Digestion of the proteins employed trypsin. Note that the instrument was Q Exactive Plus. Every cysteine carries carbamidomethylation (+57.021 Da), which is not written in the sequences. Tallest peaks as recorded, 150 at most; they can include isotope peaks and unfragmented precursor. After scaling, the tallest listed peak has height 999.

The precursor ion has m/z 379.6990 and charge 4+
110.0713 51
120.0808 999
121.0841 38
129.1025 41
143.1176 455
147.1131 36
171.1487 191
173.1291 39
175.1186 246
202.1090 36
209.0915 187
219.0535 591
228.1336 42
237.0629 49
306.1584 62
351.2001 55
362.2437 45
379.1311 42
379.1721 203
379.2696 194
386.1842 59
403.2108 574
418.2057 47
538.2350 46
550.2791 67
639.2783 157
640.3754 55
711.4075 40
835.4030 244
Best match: RHEDTLTLFPMR (prob. 99%)
Modified residues: none
Theoretical neutral mass: 1514.7664 Da
Matched intensity: 54%
Bonds covered: 6 of 11
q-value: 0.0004
Residues whose order the peaks leave open: R1-D4, L6-L8
Assigned peaks:
110.07: Imm-H
120.08: Imm-F
121.08: Imm-F isotope
175.12: y1
202.11: y3^2
306.16: y2
386.18: y3-NH3
403.21: y3
418.21: b7-H2O^2
538.24: b4
550.28: y4
639.28: b5
835.40: b7-H2O